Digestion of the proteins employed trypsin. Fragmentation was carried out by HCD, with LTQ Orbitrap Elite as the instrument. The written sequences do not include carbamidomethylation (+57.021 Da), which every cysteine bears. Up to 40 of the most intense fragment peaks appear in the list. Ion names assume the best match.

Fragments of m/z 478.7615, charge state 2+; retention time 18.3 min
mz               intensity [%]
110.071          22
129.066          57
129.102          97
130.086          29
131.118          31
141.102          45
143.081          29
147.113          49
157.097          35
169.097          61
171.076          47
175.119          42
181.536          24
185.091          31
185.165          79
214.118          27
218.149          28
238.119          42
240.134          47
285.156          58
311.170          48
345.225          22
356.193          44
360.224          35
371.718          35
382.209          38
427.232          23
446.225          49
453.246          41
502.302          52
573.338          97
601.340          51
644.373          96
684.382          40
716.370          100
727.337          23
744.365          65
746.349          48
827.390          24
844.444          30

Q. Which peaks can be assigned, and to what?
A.
| m/z | ion |
|---|---|
| 147.113 | y1 +K |
| 218.149 | y2 +A |
| 360.224 | y4 +AA |
| 502.302 | y6 +AA |
| 573.338 | y7 +A |
| 644.373 | y8 +A |
| 129.066 | b2 +GA |
| 129.102 | y1-H2O |
| 130.086 | y1-NH3 |
| 214.118 | internal AAA |
| 240.134 | internal PAA |
| 285.156 | internal AAAA |
| 311.170 | internal PAAA |
| 382.209 | internal PAAAA |
| 453.246 | internal PAAAAA |

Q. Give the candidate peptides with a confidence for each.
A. GASPAAAAAAAK
Match confidence: 0.99

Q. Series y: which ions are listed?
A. y1, y2, y4, y6, y7 and y8.

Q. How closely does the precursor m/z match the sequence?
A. Against the calculated m/z of 478.7616, the error is -0.3 ppm.

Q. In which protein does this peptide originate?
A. Elastin (Eln, P54320), residues 470 to 481 (shared; other genes: 1).

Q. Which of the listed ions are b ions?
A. b2.